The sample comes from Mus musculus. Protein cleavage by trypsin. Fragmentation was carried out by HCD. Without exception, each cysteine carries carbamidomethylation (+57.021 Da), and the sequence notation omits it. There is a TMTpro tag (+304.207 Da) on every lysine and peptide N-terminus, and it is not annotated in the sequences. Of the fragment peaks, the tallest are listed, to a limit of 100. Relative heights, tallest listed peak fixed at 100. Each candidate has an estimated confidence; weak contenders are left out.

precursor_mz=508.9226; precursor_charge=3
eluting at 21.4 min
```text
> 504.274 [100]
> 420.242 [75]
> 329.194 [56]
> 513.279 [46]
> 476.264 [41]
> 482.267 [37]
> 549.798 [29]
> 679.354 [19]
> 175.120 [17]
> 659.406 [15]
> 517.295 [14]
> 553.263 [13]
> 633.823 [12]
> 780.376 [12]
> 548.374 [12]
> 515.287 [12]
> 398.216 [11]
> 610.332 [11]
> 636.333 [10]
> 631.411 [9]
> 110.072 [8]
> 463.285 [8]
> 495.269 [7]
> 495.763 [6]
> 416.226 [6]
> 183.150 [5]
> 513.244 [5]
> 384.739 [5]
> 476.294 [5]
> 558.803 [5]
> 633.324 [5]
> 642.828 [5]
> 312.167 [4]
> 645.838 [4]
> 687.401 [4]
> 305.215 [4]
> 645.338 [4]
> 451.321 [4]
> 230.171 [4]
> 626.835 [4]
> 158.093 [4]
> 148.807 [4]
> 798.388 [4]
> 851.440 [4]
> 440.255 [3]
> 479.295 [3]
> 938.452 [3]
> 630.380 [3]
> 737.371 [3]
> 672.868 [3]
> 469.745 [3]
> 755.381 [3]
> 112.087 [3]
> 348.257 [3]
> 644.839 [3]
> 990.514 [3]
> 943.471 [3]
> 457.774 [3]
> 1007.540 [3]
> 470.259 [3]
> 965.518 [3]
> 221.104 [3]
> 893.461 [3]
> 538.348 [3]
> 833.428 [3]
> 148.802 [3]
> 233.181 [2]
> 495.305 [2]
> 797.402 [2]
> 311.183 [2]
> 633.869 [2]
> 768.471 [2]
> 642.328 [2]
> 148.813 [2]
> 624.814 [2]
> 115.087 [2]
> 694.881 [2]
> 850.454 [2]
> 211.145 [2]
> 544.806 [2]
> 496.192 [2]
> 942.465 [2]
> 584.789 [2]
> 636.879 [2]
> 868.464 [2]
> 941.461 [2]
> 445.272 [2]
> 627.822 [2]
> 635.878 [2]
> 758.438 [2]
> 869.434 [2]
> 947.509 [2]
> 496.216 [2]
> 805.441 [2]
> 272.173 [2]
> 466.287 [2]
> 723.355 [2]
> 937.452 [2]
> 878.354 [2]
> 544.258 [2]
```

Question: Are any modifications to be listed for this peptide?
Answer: Yes. The peptide carries the following: phosphorylation on S8.

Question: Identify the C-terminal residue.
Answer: Arginine [R].

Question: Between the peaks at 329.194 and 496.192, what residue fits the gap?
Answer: That is a gap of 166.998, so it matches serine (S) with phosphorylation (residue mass 166.998).

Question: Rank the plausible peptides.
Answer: DPLGARDS(+79.97)PGR
Estimated confidence: 0.99

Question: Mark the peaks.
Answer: [(504.27, "y_10-98(2+)"), (420.24, "b_1"), (329.19, "y_3"), (476.26, "precursor-98(3+)"), (549.80, "b_8-98(2+)"), (175.12, "y_1"), (659.41, "a_4"), (517.30, "b_2"), (553.26, "y_10(2+)"), (515.29, "b_7(2+)"), (398.22, "y_4-98"), (610.33, "PLGARD internal"), (183.15, "PL-28 internal"), (513.24, "y_5-98"), (312.17, "y_3-17"), (687.40, "b_4"), (305.22, "cleaved tag"), (626.84, "b_10-98(2+)"), (158.09, "y_1-17"), (630.38, "b_3"), (112.09, "imm. R-17"), (457.77, "b_6(2+)"), (1007.54, "y_10-98"), (495.31, "PLGAR internal"), (797.40, "y_8-98"), (311.18, "y_3-18"), (211.15, "PL internal"), (496.19, "y_4"), (758.44, "b_5"), (878.35, "y_8-17"), (544.26, "y_10-18(2+)")]

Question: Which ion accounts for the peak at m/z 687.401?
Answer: That peak, m/z 687.401, is b_4: the first 4 residues (DPLG), charge 1+.

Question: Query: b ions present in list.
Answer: b1, b2, b3, b4, b5, b6 and b7.

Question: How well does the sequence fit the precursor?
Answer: m/z (calc) = 508.9212; error = +2.7 ppm.

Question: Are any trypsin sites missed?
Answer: Missed cleavage count: 1; located after R6.